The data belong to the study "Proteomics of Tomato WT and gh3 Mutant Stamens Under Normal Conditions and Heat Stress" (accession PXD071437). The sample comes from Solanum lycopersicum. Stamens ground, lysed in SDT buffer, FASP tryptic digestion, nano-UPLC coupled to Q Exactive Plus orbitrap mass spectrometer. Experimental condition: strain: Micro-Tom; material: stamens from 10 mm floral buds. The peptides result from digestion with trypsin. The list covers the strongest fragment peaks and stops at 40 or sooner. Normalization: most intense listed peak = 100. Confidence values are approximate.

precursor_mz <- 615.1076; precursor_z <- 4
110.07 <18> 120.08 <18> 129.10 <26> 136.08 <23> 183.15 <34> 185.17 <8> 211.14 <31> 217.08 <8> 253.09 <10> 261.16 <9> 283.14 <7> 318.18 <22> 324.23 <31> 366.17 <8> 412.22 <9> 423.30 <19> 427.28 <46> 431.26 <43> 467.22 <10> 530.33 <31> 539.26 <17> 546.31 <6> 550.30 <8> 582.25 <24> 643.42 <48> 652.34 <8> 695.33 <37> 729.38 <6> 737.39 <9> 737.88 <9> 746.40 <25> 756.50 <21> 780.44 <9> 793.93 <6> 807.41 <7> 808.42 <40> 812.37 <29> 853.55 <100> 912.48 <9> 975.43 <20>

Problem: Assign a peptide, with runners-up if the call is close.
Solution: {"SEIHDLLSKPSLNGIPLLVLGNK": "99%"}

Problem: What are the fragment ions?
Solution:
H immonium 110.07
y1-H2O 129.10
int IP-CO 183.15
int IP 211.14
b2 217.08
int HD 253.09
y2 261.16
y3 318.18
int IPL 324.23
int IHD 366.17
int PSLN 412.22
int PLLV 423.30
y8^2 427.28
y4 431.26
b4 467.22
y5 530.33
b5 582.25
y6 643.42
b12-NH3^2 652.34
b6 695.33
b14-H2O^2 737.39
b14-NH3^2 737.88
b14^2 746.40
y7 756.50
b15-H2O^2 793.93
b7 808.42
y8 853.55

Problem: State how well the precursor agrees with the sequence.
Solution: Referenced to the computed m/z of 615.1073, the error is +0.4 ppm.